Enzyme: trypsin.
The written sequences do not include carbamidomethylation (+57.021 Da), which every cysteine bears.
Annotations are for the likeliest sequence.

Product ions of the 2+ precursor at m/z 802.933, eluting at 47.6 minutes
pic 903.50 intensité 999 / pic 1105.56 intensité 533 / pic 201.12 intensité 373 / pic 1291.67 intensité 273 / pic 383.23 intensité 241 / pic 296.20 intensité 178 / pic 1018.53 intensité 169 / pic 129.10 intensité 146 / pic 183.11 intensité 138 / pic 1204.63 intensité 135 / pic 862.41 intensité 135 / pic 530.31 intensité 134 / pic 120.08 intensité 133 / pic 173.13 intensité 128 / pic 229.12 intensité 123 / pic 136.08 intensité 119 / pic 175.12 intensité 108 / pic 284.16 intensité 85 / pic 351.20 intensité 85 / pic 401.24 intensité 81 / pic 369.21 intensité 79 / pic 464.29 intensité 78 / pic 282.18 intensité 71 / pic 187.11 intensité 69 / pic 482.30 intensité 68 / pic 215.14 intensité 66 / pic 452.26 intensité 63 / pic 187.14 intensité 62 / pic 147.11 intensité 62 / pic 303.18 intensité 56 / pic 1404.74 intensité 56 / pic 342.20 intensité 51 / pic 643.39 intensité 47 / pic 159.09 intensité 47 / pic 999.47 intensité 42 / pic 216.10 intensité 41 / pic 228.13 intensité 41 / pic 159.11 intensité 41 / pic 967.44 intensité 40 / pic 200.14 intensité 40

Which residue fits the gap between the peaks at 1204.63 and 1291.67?
A gap of 87.04 fits serine (S), residue mass 87.03.

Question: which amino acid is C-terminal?
Arginine, written R.

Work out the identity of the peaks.
136.08 is Imm-Y; 159.11 is internal-SV-CO; 173.13 is a2; 175.12 is y1; 183.11 is b2-H2O; 187.11 is internal-SV; 187.14 is internal-TI-CO; 200.14 is internal-QV-CO; 201.12 is b2; 215.14 is internal-TI; 228.13 is internal-QV; 296.20 is b3-H2O; 303.18 is y2; 383.23 is b4-H2O; 401.24 is b4; 452.26 is y7++; 482.30 is b5-H2O; 530.31 is y4; 643.39 is y5; 903.50 is y7; 1018.53 is y8; 1105.56 is y9; 1204.63 is y10; 1291.67 is y11; 1404.74 is y12

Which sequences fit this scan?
{"VTISVSDPYIQVQR": 0.99}

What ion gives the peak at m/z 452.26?
m/z 452.26 is identified as y7++, representing the last 7 residues (PYIQVQR), charge 2+.

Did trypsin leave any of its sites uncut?
Missed cleavages: none.

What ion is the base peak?
The ion at m/z 903.50 is y7, corresponding to the last 7 residues (PYIQVQR), charge 1+.

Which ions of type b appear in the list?
b2 and b4.